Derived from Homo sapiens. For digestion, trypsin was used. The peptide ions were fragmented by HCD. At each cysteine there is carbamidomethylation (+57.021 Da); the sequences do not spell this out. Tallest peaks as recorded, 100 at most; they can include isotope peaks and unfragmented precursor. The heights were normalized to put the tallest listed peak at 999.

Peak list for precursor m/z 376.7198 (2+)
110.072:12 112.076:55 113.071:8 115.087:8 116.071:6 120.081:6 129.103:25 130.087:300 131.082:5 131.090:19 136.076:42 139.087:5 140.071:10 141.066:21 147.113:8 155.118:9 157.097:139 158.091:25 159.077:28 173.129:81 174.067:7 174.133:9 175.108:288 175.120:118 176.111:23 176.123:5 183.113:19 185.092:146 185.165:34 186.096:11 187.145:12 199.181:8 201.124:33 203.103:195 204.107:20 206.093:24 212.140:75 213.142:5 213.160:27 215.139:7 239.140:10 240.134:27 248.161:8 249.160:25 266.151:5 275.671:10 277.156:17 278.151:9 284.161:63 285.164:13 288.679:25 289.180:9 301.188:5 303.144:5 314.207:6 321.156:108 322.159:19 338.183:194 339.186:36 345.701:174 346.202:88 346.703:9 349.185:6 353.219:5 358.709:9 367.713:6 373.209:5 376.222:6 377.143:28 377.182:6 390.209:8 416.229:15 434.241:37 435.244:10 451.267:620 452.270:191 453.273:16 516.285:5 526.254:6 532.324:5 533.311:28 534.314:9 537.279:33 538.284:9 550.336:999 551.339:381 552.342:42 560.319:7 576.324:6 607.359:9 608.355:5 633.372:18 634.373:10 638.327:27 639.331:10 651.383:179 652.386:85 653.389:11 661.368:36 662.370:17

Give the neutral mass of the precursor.
751.425 Da, found by subtracting 1.00728 from the m/z and multiplying the difference by 2.

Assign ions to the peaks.
* 175.120 = y1
* 338.183 = y2
* 451.267 = y3
* 550.336 = y4
* 275.671 = y4(2+)
* 651.383 = y5
* 203.103 = b2
* 158.091 = y1-NH3
* 321.156 = y2-NH3
* 434.241 = y3-NH3
* 532.324 = y4-H2O
* 533.311 = y4-NH3
* 633.372 = y5-H2O
* 185.092 = b2-H2O
* 284.161 = b3-H2O
* 175.108 = a2
* 367.713 = precursor-H2O(2+)
* 173.129 = internal TV-CO
* 183.113 = internal TV-H2O
* 185.165 = internal VL-CO
* 201.124 = internal TV
* 213.160 = internal VL
* 249.160 = internal LY-CO
* 277.156 = internal LY
* 314.207 = internal TVL
* 376.222 = internal VLY
* 136.076 = Y immonium
* 174.133 = internal TV-CO iso1
* 176.111 = a2 iso1
* 176.123 = y1 iso1
* 186.096 = b2-H2O iso1
* 204.107 = b2 iso1
* 285.164 = b3-H2O iso1
* 322.159 = y2-NH3 iso1
* 339.186 = y2 iso1
* 435.244 = y3-NH3 iso1
* 452.270 = y3 iso1
* 453.273 = y3 iso2
* 534.314 = y4-NH3 iso1
* 551.339 = y4 iso1
* 552.342 = y4 iso2
* 634.373 = y5-H2O iso1
* 652.386 = y5 iso1
* 653.389 = y5 iso2

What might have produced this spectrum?
TTVLYR, probability 99%

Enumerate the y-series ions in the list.
y1, y2, y3, y4 and y5.

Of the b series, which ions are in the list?
b2.

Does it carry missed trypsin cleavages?
Missed cleavages: none.

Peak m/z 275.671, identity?
Ion: y4(2+). m/z: 275.671. Corresponds to the last 4 residues (VLYR), charge 2+.